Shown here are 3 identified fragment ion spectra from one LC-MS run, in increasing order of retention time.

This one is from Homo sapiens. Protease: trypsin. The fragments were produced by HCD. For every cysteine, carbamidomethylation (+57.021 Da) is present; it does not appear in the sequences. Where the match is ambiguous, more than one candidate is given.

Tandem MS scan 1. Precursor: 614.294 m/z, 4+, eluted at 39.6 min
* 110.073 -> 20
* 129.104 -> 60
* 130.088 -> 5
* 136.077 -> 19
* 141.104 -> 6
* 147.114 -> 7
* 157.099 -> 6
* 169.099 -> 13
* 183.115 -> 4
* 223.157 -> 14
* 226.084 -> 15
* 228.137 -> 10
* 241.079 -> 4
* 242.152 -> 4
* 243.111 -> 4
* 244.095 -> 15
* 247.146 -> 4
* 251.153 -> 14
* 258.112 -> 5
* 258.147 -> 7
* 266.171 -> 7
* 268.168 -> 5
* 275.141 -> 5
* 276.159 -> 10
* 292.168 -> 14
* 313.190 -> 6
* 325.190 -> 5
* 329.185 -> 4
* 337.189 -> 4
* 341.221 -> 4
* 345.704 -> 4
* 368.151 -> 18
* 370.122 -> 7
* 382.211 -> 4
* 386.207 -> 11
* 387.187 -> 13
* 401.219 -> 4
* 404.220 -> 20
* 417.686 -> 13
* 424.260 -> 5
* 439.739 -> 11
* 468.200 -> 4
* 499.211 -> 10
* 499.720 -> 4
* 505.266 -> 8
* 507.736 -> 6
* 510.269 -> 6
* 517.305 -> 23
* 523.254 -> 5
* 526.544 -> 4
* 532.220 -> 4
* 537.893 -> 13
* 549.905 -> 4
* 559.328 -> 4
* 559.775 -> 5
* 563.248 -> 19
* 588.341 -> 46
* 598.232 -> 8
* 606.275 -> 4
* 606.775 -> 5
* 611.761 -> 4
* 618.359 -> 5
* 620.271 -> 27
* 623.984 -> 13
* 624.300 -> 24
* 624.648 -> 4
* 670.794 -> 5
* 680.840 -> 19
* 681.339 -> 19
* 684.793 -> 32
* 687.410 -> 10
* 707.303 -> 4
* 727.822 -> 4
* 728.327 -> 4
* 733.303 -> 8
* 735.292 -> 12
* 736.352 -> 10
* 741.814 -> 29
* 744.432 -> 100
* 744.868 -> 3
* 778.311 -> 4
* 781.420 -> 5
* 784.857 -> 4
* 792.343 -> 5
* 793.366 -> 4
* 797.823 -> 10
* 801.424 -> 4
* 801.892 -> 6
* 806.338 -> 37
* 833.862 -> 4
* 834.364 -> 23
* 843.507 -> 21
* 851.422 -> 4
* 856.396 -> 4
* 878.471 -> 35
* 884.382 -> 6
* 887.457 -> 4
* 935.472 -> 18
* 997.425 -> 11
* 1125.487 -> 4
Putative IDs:
1) HIDCAHVYQ[Deamidated]NENEVGVAIQEK (prob. 98%)
Ion assignments: y7 (744.432), y1-18 (129.104), y5 (588.341), b13^2 (806.338), b11^2 (684.793), b12^2 (741.814), b10^2 (620.271), y4 (517.305), y8 (843.507), H immonium (110.073), y3 (404.220), b9^2 (563.248), Y immonium (136.077), internal Q[Deamidated]N (244.095), a2 (223.157), b2 (251.153), y3-17 (387.187), b13^3 (537.893), y3-18 (386.207), internal GVA (228.137), y6 (687.410), y2 (276.159), b13-17^2 (797.823), b12-17^2 (733.303), y1 (147.114), y2-18 (258.147), internal VG (157.099), b15^2 (884.382), internal AIQ (313.190), internal QE (258.112), y1-17 (130.088), b9 (1125.487), internal GVAI (341.221), b10-17^2 (611.761), internal IQ (242.152)

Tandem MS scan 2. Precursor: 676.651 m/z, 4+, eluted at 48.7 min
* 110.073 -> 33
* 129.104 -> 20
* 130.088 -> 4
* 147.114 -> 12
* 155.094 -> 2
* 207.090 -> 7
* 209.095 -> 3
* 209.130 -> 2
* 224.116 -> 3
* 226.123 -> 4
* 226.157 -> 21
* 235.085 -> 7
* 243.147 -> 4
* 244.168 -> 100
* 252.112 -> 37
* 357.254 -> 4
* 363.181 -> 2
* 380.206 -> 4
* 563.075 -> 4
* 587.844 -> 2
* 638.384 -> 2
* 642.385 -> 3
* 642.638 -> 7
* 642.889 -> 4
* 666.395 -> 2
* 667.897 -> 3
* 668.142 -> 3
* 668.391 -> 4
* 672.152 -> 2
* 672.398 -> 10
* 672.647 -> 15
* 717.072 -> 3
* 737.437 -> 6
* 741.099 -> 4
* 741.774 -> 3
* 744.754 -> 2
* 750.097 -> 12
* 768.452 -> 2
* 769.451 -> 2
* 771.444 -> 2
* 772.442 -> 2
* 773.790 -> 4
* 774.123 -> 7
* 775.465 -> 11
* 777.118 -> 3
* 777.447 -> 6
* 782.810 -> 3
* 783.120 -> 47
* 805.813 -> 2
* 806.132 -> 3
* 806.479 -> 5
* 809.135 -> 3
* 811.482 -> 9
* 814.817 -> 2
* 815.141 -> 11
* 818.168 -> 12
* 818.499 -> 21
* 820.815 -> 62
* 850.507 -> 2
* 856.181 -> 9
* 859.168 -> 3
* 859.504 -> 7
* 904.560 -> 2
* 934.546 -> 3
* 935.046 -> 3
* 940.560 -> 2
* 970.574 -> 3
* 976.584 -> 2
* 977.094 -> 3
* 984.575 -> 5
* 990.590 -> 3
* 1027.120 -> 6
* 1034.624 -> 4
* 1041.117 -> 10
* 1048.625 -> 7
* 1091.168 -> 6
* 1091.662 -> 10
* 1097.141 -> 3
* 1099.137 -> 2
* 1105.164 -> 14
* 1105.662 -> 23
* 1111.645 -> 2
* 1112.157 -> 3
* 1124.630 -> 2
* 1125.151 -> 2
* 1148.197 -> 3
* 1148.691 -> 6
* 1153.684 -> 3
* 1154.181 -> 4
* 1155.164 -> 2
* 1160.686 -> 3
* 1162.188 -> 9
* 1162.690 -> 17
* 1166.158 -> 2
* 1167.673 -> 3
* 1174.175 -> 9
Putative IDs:
1) HNKTTAQVLIRFPMQRNLVVIPK (prob. 90%)
Ion assignments: y2 (244.168), b21^3 (820.815), b20^3 (783.120), b2 (252.112), H immonium (110.073), y21^3 isotope (818.499), y2-18 (226.157), y1-18 (129.104), y20^2 (1162.690), precursor-17^4 isotope (672.647), y1 (147.114), b19^3 (750.097), y21^3 (818.168), y20^3 (775.465), precursor-17^4 (672.398), y22^3 (856.181), b20^2 (1174.175), b2-17 (235.085), y22^4 isotope (642.638), y22^4 2nd isotope (642.889), y3 (357.254), y20-17^2 (1154.181), b3 (380.206), internal NK (243.147), y1-17 (130.088), a2 (224.116), y22^4 (642.385), b18^3 (717.072), y20-18^2 (1153.684), precursor-18^4 (672.152), b19^2 (1124.630), b3-17 (363.181)

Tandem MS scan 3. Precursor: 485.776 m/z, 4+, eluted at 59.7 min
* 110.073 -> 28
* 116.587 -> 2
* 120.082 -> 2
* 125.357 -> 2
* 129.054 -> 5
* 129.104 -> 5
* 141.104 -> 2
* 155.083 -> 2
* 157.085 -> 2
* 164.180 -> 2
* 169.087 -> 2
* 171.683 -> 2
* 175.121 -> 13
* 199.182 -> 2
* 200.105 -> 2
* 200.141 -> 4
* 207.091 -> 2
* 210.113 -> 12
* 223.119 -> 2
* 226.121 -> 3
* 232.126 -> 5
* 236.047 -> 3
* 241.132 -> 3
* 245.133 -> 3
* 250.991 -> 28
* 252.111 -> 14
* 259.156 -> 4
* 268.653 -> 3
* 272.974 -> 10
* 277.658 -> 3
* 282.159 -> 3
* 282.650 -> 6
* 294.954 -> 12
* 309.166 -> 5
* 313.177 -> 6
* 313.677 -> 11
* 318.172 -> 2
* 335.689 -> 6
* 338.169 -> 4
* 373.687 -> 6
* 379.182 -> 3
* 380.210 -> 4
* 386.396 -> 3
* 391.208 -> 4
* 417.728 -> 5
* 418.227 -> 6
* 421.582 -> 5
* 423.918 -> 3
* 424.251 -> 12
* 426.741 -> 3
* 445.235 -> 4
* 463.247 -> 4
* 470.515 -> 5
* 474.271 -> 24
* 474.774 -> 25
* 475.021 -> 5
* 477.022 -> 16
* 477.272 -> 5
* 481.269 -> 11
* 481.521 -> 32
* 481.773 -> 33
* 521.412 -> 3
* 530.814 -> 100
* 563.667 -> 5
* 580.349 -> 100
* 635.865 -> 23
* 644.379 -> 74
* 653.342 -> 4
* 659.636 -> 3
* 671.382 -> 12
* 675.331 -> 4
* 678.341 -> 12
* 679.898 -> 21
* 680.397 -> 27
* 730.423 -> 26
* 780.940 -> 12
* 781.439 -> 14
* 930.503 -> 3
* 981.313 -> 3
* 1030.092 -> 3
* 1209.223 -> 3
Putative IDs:
1) HNKTTAQVLIRFPMQR (prob. 99%)
Ion assignments: y9^2 (580.349), y8^2 (530.814), y10^2 (644.379), precursor-17^4 isotope (481.773), precursor-17^4 (481.521), H immonium (110.073), y11^2 isotope (680.397), y12^2 (730.423), y7^2 isotope (474.774), y7^2 (474.271), y10-17^2 (635.865), y11^2 (679.898), b2 (252.111), y13^2 isotope (781.439), y1 (175.121), y11-17^2 (671.382), y13^2 (780.940), y5 (678.341), precursor-18^4 (481.269), b5-18^2 (282.650), y6^2 (417.728), b11^3 (421.582), b4-18^2 (232.126), y14^3 (563.667), b3 (380.210), b7^2 (391.208), b4-18 (463.247), b6 (653.342), y7-17 (930.503), b4^2 (241.132), internal FP (245.133), b6-18^2 (318.172), internal AQ (200.105), F immonium (120.082)